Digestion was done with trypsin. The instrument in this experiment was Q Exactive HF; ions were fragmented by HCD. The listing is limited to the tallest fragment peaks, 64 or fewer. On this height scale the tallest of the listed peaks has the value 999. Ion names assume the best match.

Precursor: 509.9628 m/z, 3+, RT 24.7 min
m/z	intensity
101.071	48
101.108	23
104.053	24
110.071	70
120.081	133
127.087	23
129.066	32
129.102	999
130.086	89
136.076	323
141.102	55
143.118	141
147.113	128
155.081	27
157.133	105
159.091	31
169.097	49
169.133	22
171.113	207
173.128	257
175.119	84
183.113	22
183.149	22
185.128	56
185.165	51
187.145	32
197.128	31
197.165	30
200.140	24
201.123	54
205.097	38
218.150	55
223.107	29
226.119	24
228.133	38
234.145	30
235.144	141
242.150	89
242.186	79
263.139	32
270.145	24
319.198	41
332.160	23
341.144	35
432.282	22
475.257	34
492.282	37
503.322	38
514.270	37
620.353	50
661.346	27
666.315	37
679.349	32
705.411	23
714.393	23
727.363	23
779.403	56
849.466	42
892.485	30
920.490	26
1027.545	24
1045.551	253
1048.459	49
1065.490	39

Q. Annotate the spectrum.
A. 101.108 is imm K | 129.102 is y1-H2O | 130.086 is y1-NH3 | 143.118 is a2 | 147.113 is y1 | 171.113 is b2 | 200.140 is y2-H2O | 201.123 is y2-NH3 | 218.150 is y2 | 226.119 is int PGA | 242.150 is b3 | 319.198 is y3 | 341.144 is int PGAD | 432.282 is y4 | 503.322 is y5 | 514.270 is y11-H2O 2+ | 705.411 is y7 | 1027.545 is y11-H2O | 1045.551 is y11

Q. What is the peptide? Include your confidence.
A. {"LGAIKPGADTTALTAK": "very high"}

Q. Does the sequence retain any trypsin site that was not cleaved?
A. The peptide contains none.

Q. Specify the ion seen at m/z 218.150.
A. The peak at m/z 218.150 is the ion y2, which here means the last 2 residues (AK), charge 1+.

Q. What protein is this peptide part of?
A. ABC1 atypical kinase-like domain-containing protein (PCOR1329_LOCUS18099, A0ABN9R6Q2, Prorocentrum cordatum), residues 346 to 361.